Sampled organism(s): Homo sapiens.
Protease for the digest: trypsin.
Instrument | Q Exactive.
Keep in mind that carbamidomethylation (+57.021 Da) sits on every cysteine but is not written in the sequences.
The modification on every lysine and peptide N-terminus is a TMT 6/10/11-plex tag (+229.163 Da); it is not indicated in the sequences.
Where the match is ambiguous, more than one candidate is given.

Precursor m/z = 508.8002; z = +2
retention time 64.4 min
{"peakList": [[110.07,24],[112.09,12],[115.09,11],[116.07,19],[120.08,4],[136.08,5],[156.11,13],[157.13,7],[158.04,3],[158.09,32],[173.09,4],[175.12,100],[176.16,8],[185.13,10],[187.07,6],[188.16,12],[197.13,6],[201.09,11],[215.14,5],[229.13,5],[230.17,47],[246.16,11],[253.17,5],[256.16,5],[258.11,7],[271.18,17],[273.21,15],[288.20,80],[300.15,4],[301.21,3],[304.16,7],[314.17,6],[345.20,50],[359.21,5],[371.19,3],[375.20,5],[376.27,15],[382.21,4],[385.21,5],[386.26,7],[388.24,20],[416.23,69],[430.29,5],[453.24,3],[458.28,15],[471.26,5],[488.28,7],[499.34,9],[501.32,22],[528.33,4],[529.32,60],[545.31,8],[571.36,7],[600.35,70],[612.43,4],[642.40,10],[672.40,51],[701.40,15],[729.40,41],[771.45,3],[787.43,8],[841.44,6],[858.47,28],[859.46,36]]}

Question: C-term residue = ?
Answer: R, arginine.

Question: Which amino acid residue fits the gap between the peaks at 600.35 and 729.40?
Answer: The gap equals 129.05 and corresponds to glutamate (E), which has a residue mass of 129.04.

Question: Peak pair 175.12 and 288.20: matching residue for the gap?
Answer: gap=113.08; residue=leucine or isoleucine (L/I); residue mass=113.08

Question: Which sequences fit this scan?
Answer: DAIAEIR
P(correct): 95%

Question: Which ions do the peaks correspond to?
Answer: 112.09 -> immonium R-17, 157.13 -> internal-AI-28, 158.09 -> y1-17, 173.09 -> internal-AE-28, 175.12 -> y1, 185.13 -> internal-AI, 201.09 -> internal-AE, 230.17 -> whole tag, 256.16 -> internal-AIA, 271.18 -> y2-17, 288.20 -> y2, 314.17 -> internal-IAE, 345.20 -> b1, 385.21 -> internal-AIAE, 388.24 -> a2, 416.23 -> b2, 471.26 -> y4-17, 488.28 -> y4, 501.32 -> a3, 529.32 -> b3, 600.35 -> b4, 672.40 -> y6, 701.40 -> a5, 729.40 -> b5

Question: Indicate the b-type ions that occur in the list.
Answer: b1, b2, b3, b4 and b5.

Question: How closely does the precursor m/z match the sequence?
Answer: Error in ppm: -0.6 (calculated m/z 508.8005).

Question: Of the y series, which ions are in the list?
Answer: y1, y2, y4 and y6.